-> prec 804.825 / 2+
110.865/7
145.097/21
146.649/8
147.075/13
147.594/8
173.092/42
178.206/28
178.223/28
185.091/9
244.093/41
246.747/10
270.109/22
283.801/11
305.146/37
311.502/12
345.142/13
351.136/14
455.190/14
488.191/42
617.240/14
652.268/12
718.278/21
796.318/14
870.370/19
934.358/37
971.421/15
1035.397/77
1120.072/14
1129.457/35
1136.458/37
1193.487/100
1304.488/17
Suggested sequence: ATDQGTTESTEHM[Oxidation]GQ (0.99)
PTMs: oxidation on M13
Share of listed intensity explained: 72%
Bonds covered: 10 of 14
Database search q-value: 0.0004
Observed mass: 1607.635 Da
Order not fixed by the main ion series: A1-T2, D3-Q4, E8-S9, M13-G14
Annotated peaks: y1 147.075, y3 351.136, y4 488.191, y5 617.240, y6 718.278, y8 934.358, y9 1035.397, y10 1136.458, y11 1193.487, b2 173.092, y8-CH4SO 870.370, y12-NH3 1304.488, y12-H2O 2+ 652.268, b3-H2O 270.109, b5-H2O 455.190, a2 145.097, precursor-NH3 2+ 796.318, int. DQ 244.093, int. TDQ 345.142

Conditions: Experimental condition: run type: standard; material: synthetic tryptic peptide pool. Mass spectrometer Orbitrap Fusion ETD, fragmentation HCD. Material: synthetic peptides.